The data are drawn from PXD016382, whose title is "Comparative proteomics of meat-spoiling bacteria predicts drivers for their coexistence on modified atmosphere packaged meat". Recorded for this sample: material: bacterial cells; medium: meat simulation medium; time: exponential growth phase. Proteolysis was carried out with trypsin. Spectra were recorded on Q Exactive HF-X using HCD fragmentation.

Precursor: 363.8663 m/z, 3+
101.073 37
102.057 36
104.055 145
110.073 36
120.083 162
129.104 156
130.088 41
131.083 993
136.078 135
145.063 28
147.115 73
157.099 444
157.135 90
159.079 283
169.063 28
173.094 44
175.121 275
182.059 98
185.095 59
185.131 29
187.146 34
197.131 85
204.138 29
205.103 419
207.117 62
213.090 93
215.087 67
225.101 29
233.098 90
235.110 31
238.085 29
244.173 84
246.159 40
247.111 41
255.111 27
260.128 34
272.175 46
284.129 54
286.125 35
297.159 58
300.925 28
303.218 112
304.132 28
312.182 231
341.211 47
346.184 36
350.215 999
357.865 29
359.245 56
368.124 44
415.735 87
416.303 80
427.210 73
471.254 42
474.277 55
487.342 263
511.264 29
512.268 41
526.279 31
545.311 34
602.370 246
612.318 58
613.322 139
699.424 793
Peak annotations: y1 175.121, y2 303.218, y3 416.303, y4 487.342, y4 2+ 244.173, y5 602.370, y6 699.424, y6 2+ 350.215, y7 2+ 415.735, b2 159.079, b3 260.128, y6-H2O 2+ 341.211, a2 131.083, p-H2O 3+ 357.865, AI-CO internal 157.135, AT internal 173.094, PD-CO internal 185.095, AI internal 185.131, TM-CO internal 205.103, PD internal 213.090, TM-H2O internal 215.087, TM internal 233.098, PDA internal 284.129, imm(M) 104.055
Proposed sequence: SATMPDAIKR
Confidence in the match: high
Elemental formula: C45H80N14O15S; Explained intensity: 66%; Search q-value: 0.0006; Measured neutral mass: 1088.577 Da; Order not shown by the fragments: S1-A2